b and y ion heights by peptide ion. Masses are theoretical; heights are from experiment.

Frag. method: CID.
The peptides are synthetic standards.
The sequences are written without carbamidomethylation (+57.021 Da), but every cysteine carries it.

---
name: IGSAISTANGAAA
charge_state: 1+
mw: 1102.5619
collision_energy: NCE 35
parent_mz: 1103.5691
mz: [474.2307, 575.2784, 630.3457, 662.3104, 701.3828, 775.3945, 815.4258, 872.4472, 933.4636, 943.4843, 990.4850, 1014.5214]
abundance: [2, 8, 6, 25, 11, 10, 17, 28, 1, 62, 1, 100]
label: ["y6", "y7", "b7", "y8", "b8", "y9", "b9", "b10", "y11", "b11", "y12", "b12"]

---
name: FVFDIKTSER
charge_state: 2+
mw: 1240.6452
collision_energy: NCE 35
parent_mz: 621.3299
mz: [175.1190, 247.1441, 304.1616, 310.6718, 367.2138, 375.7129, 391.1936, 394.2125, 424.7273, 492.2412, 498.2614, 509.2395, 547.7957, 733.4203, 848.4472, 851.4662, 995.5156, 1067.5408]
abundance: [4, 16, 2, 2, 17, 4, 10, 2, 6, 44, 100, 21, 16, 30, 24, 4, 38, 3]
label: ["y1", "b2", "y2", "y5++", "y6++", "b6++", "y3", "b3", "y7++", "y4", "y8++", "b4", "y9++", "y6", "y7", "b7", "y8", "b9"]

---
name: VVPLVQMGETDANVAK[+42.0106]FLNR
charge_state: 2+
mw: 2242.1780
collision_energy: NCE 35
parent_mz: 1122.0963
mz: [402.2459, 409.2809, 508.3493, 549.3143, 636.4079, 719.4199, 767.4484, 790.4570, 824.4698, 868.4252, 889.5254, 953.5125, 1003.5684, 1023.0278, 1054.5602, 1072.5620, 1074.6055, 1169.5870, 1189.6324, 1240.6241, 1290.6801, 1354.6671, 1419.7227, 1453.7356, 1476.7441, 1524.7727, 1607.7847, 1694.8782, 1735.8431, 1834.9116, 1841.9467, 1955.0306]
abundance: [3, 2, 2, 17, 3, 13, 5, 21, 2, 2, 6, 6, 9, 100, 5, 1, 8, 3, 7, 5, 10, 3, 4, 11, 13, 4, 6, 9, 5, 1, 2, 2]
label: ["y3", "b4", "b5", "y4", "b6", "y5", "b7", "y6", "b8", "y15++", "y7", "b9", "y8", "y18++", "b10", "y19++", "y9", "b11", "y10", "b12", "y11", "b13", "y12", "b14", "y13", "b15", "y14", "b16", "y15", "y16", "b17", "b18"]

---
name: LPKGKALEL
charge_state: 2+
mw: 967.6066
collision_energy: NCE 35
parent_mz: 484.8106
mz: [211.1441, 261.1445, 339.2391, 354.7420, 379.7422, 396.2605, 419.2633, 428.2686, 524.3555, 595.3926, 630.3821, 708.4767, 758.4771, 837.5193, 855.5298]
abundance: [5, 2, 4, 2, 46, 6, 26, 100, 2, 3, 18, 8, 16, 4, 6]
label: ["b2", "y2", "b3", "b7++", "y7++", "b4", "b8++", "y8++", "b5", "b6", "y6", "b7", "y7", "b8", "y8"]

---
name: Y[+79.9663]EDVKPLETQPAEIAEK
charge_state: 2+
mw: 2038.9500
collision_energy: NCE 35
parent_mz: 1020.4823
mz: [347.1925, 373.0795, 460.2766, 488.1065, 587.1749, 589.3192, 614.8246, 642.2814, 660.3563, 663.3510, 715.2698, 727.3985, 757.4091, 776.9327, 790.8477, 812.3226, 834.4462, 847.3896, 882.9082, 885.4677, 898.9675, 925.4067, 947.4295, 986.5153, 1054.4492, 1115.5579, 1155.4969, 1228.6420, 1283.5555, 1325.6947, 1380.6083, 1451.6454, 1453.7897, 1580.6880, 1693.7721, 1764.8092, 1893.8518]
abundance: [4, 8, 5, 13, 10, 3, 2, 2, 4, 12, 4, 25, 32, 52, 6, 5, 13, 4, 5, 7, 2, 8, 19, 18, 11, 10, 4, 3, 11, 100, 2, 4, 9, 8, 7, 3, 3]
label: ["y3", "b2", "y4", "b3", "b4", "y5", "y11++", "b10++", "y6", "y12++", "b5", "y13++", "y7", "y14++", "b13++", "b6", "y15++", "b14++", "b15++", "y8", "y16++", "b7", "b16++", "y9", "b8", "y10", "b9", "y11", "b10", "y12", "b11", "b12", "y13", "b13", "b14", "b15", "b16"]

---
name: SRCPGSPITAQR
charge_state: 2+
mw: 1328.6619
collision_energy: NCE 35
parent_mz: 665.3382
mz: [244.1404, 303.1775, 371.6687, 374.2146, 386.7192, 404.1711, 428.2107, 463.7563, 475.2623, 478.7346, 501.2238, 514.2531, 543.7717, 558.2453, 578.2824, 588.3464, 621.8222, 645.2773, 685.3992, 742.3301, 772.4312, 829.4526, 855.4141, 926.5054, 956.4619, 1027.4989, 1086.5360, 1155.5575]
abundance: [16, 8, 3, 5, 8, 14, 5, 5, 11, 5, 5, 3, 19, 8, 8, 8, 14, 24, 49, 3, 8, 16, 27, 100, 11, 16, 43, 35]
label: ["b2", "y2", "b7++", "y3", "y7++", "b3", "b8++", "y9++", "y4", "b9++", "b4", "b10++", "y10++", "b5", "b11++", "y5", "y11++", "b6", "y6", "b7", "y7", "y8", "b8", "y9", "b9", "b10", "y10", "b11"]

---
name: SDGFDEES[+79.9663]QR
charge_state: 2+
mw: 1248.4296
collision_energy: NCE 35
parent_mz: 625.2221
mz: [175.1190, 203.0663, 260.0877, 303.1775, 407.1561, 422.1476, 470.1759, 495.6819, 522.1830, 524.1926, 581.7061, 599.2185, 651.2256, 728.2610, 780.2682, 843.2880, 947.2666, 990.3564, 1047.3779, 1075.3252]
abundance: [1, 9, 13, 17, 25, 2, 37, 8, 36, 58, 52, 34, 11, 7, 12, 100, 2, 8, 18, 5]
label: ["y1", "b2", "b3", "y2", "b4", "y6++", "y3", "y7++", "b5", "y8++", "y9++", "y4", "b6", "y5", "b7", "y6", "b8", "y7", "y8", "b9"]

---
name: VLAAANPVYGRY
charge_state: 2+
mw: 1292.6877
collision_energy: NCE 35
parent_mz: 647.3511
mz: [213.1598, 284.1969, 338.1823, 355.2340, 377.6978, 395.2037, 426.2711, 434.7192, 470.2378, 505.7563, 540.3140, 541.2749, 556.8142, 558.2671, 597.8170, 637.3668, 657.3355, 736.4352, 754.3882, 868.4312, 899.4985, 939.4683, 956.5200, 1010.5054, 1081.5425, 1112.6211]
abundance: [8, 11, 3, 10, 2, 28, 15, 2, 2, 2, 21, 38, 48, 21, 6, 4, 4, 11, 100, 51, 11, 24, 1, 15, 24, 2]
label: ["b2", "b3", "y2", "b4", "y6++", "y3", "b5", "y7++", "y8++", "y9++", "b6", "y10++", "b11++", "y4", "y11++", "b7", "y5", "b8", "y6", "y7", "b9", "y8", "b10", "y9", "y10", "b11"]

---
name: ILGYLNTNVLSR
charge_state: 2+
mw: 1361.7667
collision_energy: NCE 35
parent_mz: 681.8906
mz: [227.1754, 262.1510, 284.1969, 345.2007, 375.2350, 402.2221, 447.2602, 458.7642, 474.3035, 560.3442, 568.8066, 588.3464, 625.3486, 674.3872, 689.3940, 775.4349, 803.4370, 889.4778, 916.5211, 988.5462, 1079.5844, 1101.6302, 1136.6058, 1188.6624]
abundance: [18, 18, 14, 5, 27, 3, 38, 5, 12, 40, 27, 25, 12, 16, 26, 4, 100, 4, 99, 13, 13, 13, 90, 2]
label: ["b2", "y2", "b3", "y6++", "y3", "y7++", "b4", "y8++", "y4", "b5", "y10++", "y5", "y11++", "b6", "y6", "b7", "y7", "b8", "y8", "b9", "y9", "b10", "y10", "b11"]

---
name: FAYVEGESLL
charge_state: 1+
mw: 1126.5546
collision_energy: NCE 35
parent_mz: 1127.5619
mz: [382.1761, 481.2445, 518.2820, 610.2871, 647.3246, 667.3086, 746.3931, 796.3512, 883.3832, 909.4564, 996.4673]
abundance: [1, 2, 1, 9, 10, 4, 5, 28, 24, 8, 100]
label: ["b3", "b4", "y5", "b5", "y6", "b6", "y7", "b7", "b8", "y8", "b9"]

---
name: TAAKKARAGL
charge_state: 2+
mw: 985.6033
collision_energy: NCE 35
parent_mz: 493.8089
mz: [173.0921, 244.1292, 364.2323, 372.2242, 399.7509, 407.7665, 416.2616, 428.2616, 443.2851, 487.2987, 571.3562, 615.3937, 727.4573, 743.4886, 798.4944, 814.5258]
abundance: [7, 5, 12, 29, 6, 72, 21, 13, 20, 47, 3, 100, 2, 17, 2, 14]
label: ["b2", "b3", "b7++", "b4", "b8++", "y8++", "y4", "b9++", "y9++", "y5", "b6", "y6", "b7", "y7", "b8", "y8"]

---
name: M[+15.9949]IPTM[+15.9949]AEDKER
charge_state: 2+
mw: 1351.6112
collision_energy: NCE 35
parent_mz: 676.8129
mz: [261.1267, 304.1616, 432.2565, 547.2834, 589.7570, 603.2952, 606.2626, 747.3632, 806.3423, 894.3986, 921.3693, 995.4462, 1092.4990, 1178.5068]
abundance: [4, 1, 16, 100, 2, 3, 1, 3, 2, 2, 8, 2, 41, 2]
label: ["b2", "y2", "y3", "y4", "b10++", "y10++", "b5", "y6", "b7", "y7", "b8", "y8", "y9", "b10"]

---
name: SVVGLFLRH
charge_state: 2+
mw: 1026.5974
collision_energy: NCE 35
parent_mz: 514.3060
mz: [156.0768, 187.1077, 286.1761, 312.1779, 343.1976, 371.7216, 421.2558, 425.2619, 436.7713, 456.2816, 470.7900, 572.3303, 603.3501, 685.4144, 716.4341, 742.4359, 841.5043, 872.5353]
abundance: [10, 13, 5, 12, 9, 15, 100, 17, 2, 5, 2, 46, 2, 11, 1, 45, 23, 36]
label: ["y1", "b2", "b3", "y2", "b4", "y6++", "y7++", "y3", "b8++", "b5", "y8++", "y4", "b6", "y5", "b7", "y6", "y7", "b8"]